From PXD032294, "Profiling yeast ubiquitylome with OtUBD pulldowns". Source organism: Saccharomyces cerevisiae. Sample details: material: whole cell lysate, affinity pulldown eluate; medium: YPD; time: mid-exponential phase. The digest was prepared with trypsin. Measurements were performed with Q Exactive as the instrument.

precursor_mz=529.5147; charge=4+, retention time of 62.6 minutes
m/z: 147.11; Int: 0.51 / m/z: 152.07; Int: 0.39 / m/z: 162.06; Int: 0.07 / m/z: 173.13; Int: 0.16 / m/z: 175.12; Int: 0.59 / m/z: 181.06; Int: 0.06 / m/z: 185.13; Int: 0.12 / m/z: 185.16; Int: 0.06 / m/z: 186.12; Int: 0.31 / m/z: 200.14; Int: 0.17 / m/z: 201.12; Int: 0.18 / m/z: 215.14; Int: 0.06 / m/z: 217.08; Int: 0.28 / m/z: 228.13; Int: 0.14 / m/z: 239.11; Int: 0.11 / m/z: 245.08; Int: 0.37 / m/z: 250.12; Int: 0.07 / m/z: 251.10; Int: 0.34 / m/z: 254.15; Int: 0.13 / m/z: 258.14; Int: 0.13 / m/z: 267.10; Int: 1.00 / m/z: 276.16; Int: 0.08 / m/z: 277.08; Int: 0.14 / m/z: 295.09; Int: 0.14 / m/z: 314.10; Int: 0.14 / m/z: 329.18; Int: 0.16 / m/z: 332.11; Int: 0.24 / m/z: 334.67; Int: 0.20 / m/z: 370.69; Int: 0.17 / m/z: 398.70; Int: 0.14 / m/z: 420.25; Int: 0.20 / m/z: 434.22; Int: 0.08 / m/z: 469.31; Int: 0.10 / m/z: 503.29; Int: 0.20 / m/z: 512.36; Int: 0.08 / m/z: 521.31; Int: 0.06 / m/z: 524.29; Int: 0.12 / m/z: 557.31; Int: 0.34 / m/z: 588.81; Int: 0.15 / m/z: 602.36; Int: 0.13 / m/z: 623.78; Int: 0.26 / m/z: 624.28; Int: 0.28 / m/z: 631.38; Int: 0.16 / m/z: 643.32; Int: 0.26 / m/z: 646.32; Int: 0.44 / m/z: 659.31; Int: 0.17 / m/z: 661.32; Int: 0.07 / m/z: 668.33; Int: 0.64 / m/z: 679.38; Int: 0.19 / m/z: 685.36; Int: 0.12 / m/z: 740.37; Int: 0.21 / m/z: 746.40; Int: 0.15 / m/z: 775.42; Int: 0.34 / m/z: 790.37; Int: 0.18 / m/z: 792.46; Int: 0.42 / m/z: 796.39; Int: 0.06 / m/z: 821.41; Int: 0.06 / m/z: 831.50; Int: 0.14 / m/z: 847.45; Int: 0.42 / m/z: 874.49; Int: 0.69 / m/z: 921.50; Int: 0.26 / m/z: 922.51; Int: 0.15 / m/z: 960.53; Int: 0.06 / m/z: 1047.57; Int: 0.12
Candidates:
1. NYRPHQFSTDALQHSSVK (prob. 0.99)
Mods: none
Formula: C92H139N29O29
Calculated mass: 2114.0293 Da
Precursor error: +0.2 ppm
Intensity explained: 22%
Backbone bonds with an ion: 9 of 17
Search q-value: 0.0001
Taxon: Saccharomyces cerevisiae
Observed mass: 2114.030 Da
Residues the ladder does not order: N1-R3, P4-H5, F7-D10, S15-V17
Annotated peaks:
- 147.11: y1
- 420.25: y4
- 557.31: y5
- 685.36: y6
- 434.22: b3
- 668.33: b5
- 334.67: b5++
- 796.39: b6
- 398.70: b6++
- 623.78: b10++
- 659.31: b11++
- 250.12: a2
- 624.28: b10++ M+1